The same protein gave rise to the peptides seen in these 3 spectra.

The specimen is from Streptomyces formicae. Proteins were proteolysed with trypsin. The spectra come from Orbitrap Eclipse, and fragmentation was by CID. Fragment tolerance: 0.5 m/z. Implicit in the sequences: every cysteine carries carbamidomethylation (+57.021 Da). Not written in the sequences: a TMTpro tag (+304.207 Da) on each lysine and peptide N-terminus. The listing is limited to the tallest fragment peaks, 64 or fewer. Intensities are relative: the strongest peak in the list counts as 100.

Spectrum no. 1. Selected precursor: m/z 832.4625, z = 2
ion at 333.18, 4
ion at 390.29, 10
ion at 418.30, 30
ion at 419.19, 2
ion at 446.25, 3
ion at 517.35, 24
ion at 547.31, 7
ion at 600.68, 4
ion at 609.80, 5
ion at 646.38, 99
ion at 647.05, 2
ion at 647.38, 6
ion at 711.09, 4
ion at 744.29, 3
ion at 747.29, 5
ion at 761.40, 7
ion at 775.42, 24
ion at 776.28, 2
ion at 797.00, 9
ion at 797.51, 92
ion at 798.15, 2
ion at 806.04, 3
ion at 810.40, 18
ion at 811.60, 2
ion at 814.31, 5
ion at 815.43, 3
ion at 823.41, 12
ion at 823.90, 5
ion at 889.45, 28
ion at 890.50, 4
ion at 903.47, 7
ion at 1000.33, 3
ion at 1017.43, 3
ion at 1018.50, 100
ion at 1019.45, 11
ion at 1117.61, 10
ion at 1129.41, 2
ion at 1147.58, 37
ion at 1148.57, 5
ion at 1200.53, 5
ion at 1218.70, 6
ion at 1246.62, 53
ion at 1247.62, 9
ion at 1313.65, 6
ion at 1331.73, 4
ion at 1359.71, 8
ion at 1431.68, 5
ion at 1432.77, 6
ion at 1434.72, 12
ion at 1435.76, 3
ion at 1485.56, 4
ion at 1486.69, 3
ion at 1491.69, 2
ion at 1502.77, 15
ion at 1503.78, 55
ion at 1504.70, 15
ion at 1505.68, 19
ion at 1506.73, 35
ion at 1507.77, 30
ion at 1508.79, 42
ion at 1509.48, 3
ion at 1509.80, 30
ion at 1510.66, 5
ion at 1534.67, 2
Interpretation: LVEEGADVTITGR
ID confidence: firm
Other contenders: none in contention
Ions assigned: 333.18 (y3); 390.29 (a1); 418.30 (b1); 419.19 (b1 13C); 446.25 (y4); 517.35 (b2); 547.31 (y5); 646.38 (y6 or b3); 744.29 (y7-NH3); 761.40 (y7); 775.42 (b4); 776.28 (b4 13C); 823.41 (prec-H2O(2+)); 889.45 (y9); 890.50 (y9 13C); 903.47 (b6); 1018.50 (y10); 1019.45 (y10 13C); 1117.61 (b8); 1147.58 (y11); 1148.57 (y11 13C); 1218.70 (b9); 1246.62 (y12); 1247.62 (y12 13C); 1313.65 (b10-H2O); 1331.73 (b10); 1432.77 (b11)

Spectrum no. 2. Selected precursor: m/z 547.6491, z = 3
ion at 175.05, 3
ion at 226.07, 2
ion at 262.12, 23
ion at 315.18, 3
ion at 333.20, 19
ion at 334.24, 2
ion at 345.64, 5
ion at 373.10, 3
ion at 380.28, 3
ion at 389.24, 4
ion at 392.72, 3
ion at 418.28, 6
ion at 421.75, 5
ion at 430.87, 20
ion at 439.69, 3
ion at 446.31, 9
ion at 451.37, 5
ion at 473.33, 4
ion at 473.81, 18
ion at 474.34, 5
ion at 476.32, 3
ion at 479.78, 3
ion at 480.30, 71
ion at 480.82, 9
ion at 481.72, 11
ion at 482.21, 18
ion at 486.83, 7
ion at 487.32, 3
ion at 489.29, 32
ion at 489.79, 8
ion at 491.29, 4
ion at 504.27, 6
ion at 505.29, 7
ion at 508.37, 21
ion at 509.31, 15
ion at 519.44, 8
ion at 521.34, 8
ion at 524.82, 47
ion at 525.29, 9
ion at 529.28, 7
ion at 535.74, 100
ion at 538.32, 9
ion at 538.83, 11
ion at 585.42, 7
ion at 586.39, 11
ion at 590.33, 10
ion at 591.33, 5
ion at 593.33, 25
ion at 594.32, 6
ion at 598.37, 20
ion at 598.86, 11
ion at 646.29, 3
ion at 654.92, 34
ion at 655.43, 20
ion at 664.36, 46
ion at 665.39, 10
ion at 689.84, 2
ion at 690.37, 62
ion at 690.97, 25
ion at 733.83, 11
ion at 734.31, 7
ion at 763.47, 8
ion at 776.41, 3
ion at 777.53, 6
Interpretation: GASVASTVAFLASR
ID confidence: firm
Other contenders: none in contention
Ions assigned: 175.05 (y1); 262.12 (y2); 315.18 (y3-H2O); 333.20 (y3); 430.87 (b7-H2O(2+)); 439.69 (b7(2+)); 446.31 (y4); 476.32 (y9(2+)); 480.30 (b8-H2O(2+)); 489.29 (b8(2+)); 524.82 (b9(2+)); 593.33 (y5); 594.32 (y5 13C); 598.37 (b10(2+)); 654.92 (b11(2+)); 664.36 (y6); 665.39 (y6 13C); 690.37 (b5 or b12(2+)); 733.83 (b13(2+)); 763.47 (y7); 777.53 (b6)

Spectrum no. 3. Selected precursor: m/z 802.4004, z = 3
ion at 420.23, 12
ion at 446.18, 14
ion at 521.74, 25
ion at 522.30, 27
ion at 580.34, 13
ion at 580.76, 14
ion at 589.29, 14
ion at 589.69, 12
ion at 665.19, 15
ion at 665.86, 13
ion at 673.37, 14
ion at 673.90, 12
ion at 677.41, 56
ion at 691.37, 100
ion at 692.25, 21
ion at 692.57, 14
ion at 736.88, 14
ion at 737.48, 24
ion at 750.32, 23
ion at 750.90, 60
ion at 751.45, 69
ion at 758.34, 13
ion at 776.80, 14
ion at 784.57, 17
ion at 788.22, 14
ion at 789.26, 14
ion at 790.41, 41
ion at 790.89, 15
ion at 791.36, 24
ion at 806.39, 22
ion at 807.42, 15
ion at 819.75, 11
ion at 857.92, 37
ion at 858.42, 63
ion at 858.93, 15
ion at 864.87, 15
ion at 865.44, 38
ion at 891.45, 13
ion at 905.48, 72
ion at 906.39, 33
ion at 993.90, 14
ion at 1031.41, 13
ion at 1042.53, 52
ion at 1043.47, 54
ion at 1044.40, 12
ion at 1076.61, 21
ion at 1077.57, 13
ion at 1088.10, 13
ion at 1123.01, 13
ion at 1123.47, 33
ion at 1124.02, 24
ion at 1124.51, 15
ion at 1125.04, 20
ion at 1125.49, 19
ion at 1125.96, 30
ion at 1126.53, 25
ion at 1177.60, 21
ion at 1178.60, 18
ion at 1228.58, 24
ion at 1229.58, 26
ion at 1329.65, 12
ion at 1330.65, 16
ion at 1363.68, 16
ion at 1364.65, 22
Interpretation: DAADITGQTWHVDGGMTIGR
ID confidence: firm
Other contenders: none in contention
Ions assigned: 420.23 (b1); 446.18 (y4 or b6(2+)); 521.74 (y10(2+)); 665.19 (y12(2+)); 673.37 (y7-H2O or b10-H2O(2+)); 677.41 (b4); 691.37 (y7); 692.25 (y7 13C); 750.90 (b11(2+)); 758.34 (y14(2+)); 790.41 (b5); 806.39 (y8); 858.42 (b13(2+)); 864.87 (y16(2+)); 891.45 (b6); 905.48 (y9); 906.39 (y9 13C); 1042.53 (y10); 1076.61 (b8); 1077.57 (b8 13C); 1177.60 (b9); 1178.60 (b9 13C); 1228.58 (y11); 1329.65 (y12); 1363.68 (b10)

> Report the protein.
3-oxoacyl-[acyl-carrier protein] reductase (KY5_0707, A0A291Q2K7).

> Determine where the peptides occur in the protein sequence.
LVEEGADVTITGR (27-39), GASVASTVAFLASR (228-241), DAADITGQTWHVDGGMTIGR (242-261).

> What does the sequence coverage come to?
47 of 275 residues; coverage 17%.